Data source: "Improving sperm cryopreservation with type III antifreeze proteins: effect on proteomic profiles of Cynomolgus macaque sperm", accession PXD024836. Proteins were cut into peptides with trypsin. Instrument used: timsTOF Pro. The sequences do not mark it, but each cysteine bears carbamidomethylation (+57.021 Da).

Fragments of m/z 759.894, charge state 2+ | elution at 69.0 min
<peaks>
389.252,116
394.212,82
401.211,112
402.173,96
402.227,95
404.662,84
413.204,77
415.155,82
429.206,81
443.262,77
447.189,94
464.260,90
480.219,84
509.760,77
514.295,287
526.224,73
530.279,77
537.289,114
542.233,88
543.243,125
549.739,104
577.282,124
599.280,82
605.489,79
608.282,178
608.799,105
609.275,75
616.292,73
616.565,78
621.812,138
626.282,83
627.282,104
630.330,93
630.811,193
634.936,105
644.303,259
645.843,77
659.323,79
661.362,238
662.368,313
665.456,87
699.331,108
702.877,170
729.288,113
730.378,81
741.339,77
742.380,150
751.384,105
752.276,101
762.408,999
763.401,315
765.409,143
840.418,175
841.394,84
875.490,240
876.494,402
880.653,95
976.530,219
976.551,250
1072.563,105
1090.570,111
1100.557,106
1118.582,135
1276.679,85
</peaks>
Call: EIWNTLTFLPER
Est. probability: 99%
Could also be: none
Formula: C71H107N17O20
Explained intensity: 45%
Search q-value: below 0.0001
Neutral mass: 1517.773 Da
Ions assigned:
- y3, 401.211
- int. WNT, 402.173
- b3, 429.206
- y4, 514.295
- b4-NH3, 526.224
- y9-NH3(2+), 537.289
- b4, 543.243
- b5-H2O, 626.282
- b5-NH3, 627.282
- y10-NH3(2+), 630.330
- b5, 644.303
- y5, 661.362
- precursor-NH3(2+), 751.384
- y6, 762.408
- b7-H2O, 840.418
- b7-NH3, 841.394
- y7, 875.490
- y8, 976.551
- y9-H2O, 1072.563
- y9, 1090.570
- b9-H2O, 1100.557
- b9, 1118.582
- y10, 1276.679